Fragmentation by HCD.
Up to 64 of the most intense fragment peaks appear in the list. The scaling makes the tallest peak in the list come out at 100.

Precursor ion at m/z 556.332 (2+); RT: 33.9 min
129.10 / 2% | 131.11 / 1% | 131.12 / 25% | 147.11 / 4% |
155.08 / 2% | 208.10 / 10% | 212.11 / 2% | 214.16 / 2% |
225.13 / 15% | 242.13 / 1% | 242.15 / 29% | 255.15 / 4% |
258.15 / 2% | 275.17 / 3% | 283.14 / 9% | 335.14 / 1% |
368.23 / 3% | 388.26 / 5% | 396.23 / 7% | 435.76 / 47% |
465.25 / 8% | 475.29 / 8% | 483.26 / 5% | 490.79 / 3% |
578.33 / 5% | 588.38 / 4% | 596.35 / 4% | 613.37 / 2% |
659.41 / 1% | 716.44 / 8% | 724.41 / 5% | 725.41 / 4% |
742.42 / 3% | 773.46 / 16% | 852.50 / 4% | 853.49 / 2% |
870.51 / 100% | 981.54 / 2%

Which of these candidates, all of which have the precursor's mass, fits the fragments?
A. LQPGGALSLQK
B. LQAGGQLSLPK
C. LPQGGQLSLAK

A, LQPGGALSLQK. Compare the matched b and y ions: 13 for A, 4 for B and 5 for C.

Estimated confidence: 0.99
Identified fragments:
129.10,y1-18
147.11,y1
155.08,PG internal
212.11,PGG internal
214.16,a2
225.13,b2-17
242.15,b2
258.15,y2-17
275.17,y2
283.14,QPG internal
368.23,a4
388.26,y3
396.23,b4
435.76,y9(2+)
475.29,y4
483.26,PGGALS internal
490.79,y10-18(2+)
588.38,y5
659.41,y6
716.44,y7
724.41,b8
773.46,y8
852.50,y9-18
870.51,y9
981.54,y10-17